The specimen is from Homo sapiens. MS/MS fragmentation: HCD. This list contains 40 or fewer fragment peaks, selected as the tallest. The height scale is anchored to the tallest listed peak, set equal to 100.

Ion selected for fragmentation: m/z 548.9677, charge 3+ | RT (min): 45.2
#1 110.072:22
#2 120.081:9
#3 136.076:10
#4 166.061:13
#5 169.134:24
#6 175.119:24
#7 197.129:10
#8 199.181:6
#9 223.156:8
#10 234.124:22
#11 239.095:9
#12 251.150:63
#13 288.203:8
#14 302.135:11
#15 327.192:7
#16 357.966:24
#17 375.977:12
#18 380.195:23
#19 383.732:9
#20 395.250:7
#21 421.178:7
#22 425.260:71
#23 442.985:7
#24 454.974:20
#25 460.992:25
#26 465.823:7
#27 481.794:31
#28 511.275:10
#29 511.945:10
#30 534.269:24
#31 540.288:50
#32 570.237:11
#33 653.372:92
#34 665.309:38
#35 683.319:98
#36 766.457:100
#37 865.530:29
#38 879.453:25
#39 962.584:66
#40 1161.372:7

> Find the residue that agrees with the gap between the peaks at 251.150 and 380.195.
Measured gap 129.045 versus residue mass 129.043: a match to glutamate (E).

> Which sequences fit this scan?
LHEATMPVLLDHLR
Certainty: 0.99
Alternatives: none

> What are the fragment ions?
175.119: y1 +R
288.203: y2 +L
425.260: y3 +H
540.288: y4 +D
653.372: y5 +L
327.192: y5++
766.457: y6 +L
383.732: y6++
865.530: y7 +V
962.584: y8 +P
481.794: y8++
511.275: y13+++
251.150: b2 +LH
380.195: b3 +E
683.319: b6 +ATM
879.453: b8 +PV
534.269: b5-H2O
665.309: b6-H2O
223.156: a2
169.134: int. PV-CO
197.129: int. PV
302.135: int. EAT
110.072: Imm-H